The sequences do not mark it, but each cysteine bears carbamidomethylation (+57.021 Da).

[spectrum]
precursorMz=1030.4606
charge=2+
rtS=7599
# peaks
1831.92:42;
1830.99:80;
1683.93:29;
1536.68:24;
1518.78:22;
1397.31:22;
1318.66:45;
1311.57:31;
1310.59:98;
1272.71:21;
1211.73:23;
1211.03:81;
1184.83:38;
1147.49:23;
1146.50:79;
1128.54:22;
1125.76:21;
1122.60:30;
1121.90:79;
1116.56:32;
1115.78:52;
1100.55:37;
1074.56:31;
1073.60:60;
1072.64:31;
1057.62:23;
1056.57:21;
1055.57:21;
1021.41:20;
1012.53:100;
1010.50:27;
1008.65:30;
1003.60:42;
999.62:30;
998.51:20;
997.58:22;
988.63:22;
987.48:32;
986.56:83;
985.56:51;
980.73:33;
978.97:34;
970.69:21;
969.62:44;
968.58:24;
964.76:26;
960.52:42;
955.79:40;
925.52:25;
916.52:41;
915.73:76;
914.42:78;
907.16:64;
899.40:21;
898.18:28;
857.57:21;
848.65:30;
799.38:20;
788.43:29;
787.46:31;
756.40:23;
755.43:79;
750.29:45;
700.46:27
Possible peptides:
#1 QGVGSSSM[Oxidation]PLWDFQGSTM[Oxidation]L 0.90
Modifications: oxidation on M8 and oxidation on M18; Molecular formula: C88H134N22O31S2; Calculated mass: 2058.9027 Da; Precursor error: +1.9 ppm; Explained intensity: 21%; Cleavages seen: 5 of 18; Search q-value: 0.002; Stretches of unproven order: Q1-M8, P9-L10, F13-Q14, G15-L19
Fragment annotation: 750.29 [b8]; 799.38 [y7]; 914.42 [y8]; 960.52 [b10]; 1021.41 [p-H2O++]; 1100.55 [y9]; 1128.54 [b11-H2O]; 1146.50 [b11]; 1147.49 [b11 isotope]; 1310.59 [y11]; 1311.57 [y11 isotope]; 1536.68 [b14]

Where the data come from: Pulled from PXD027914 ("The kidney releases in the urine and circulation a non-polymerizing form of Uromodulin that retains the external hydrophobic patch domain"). The sample material stems from Homo sapiens. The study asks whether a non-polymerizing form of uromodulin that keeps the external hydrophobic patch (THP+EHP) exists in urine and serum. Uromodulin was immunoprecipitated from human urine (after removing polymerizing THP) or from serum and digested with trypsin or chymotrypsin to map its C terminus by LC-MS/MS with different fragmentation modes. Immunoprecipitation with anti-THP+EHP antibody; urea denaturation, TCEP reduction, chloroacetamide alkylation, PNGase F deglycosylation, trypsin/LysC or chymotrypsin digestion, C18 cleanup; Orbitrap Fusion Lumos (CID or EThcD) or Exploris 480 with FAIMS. Cleaved with chymotrypsin. The method of fragmentation was CID. Fragment m/z values are accurate only to about 0.5.